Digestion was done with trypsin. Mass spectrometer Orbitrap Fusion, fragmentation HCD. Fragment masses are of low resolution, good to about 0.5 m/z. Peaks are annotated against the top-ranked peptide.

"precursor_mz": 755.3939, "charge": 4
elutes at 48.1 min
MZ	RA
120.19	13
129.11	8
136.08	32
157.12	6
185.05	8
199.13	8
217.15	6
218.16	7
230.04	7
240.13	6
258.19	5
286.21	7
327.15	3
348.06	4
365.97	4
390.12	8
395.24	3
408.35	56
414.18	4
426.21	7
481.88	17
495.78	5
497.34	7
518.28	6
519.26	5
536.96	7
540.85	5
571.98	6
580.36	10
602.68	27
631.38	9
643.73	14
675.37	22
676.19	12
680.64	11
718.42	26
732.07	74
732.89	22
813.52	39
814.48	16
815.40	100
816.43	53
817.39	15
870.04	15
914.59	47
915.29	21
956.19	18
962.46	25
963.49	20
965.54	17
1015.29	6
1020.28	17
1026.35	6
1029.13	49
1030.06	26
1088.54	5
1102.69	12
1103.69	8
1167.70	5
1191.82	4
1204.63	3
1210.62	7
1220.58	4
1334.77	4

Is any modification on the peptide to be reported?
No modifications to list.

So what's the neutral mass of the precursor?
3017.546 Da, where the mass equals 4 times (m/z − 1.00728).

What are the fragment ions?
y2 218.16, y4 390.12, y5 518.28, y6 631.38, y7 718.42, y8 815.40, y8^2 408.35, y9 962.46, y9^2 481.88, b3 258.19, b10 1026.35, b12 1220.58, b13^2 675.37, b14^2 732.07, b15^2 813.52, b17^2 914.59, b18^3 643.73, b19^2 1029.13, b20^2 1102.69, y1-18 129.11, y25-18^3 915.29, b3-18 240.13, b18-18^2 956.19, a3 230.04, imm. F 120.19, imm. Y 136.08, y8 13C 816.43

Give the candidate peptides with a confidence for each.
ASVTTRKPQGPPEIYSDTQFPSLQATAK
Confidence: 99%
Close rivals: nothing close

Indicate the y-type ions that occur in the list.
y2, y4, y5, y6, y7, y8 and y9.

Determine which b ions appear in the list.
b3, b10, b12, b13, b14, b15, b17, b18, b19 and b20.

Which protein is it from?
Protein CDV3 homolog B isoform X1 (cdv3.L, A0A8J0VHX9), residues 169 to 196; number of other genes with the same peptide: 1.

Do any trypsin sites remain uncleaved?
1 missed, following R6.